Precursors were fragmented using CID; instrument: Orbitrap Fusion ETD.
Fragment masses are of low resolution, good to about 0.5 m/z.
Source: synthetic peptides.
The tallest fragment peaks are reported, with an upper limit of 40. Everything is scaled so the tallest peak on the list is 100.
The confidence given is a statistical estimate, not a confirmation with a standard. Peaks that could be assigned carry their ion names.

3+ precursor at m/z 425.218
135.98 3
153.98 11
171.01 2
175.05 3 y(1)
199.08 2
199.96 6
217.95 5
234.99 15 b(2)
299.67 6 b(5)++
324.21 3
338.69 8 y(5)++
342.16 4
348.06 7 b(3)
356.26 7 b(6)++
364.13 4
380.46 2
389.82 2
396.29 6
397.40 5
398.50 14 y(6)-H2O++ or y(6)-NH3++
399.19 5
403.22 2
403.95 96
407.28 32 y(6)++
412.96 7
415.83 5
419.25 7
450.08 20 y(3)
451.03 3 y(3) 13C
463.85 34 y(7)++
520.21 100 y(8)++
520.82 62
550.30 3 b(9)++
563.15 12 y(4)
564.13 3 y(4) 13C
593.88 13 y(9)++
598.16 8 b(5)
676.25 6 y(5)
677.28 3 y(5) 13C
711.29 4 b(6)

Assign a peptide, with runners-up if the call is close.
{"SM[Oxidation]ILHLLC[Carbamidomethyl]DR": "99%"}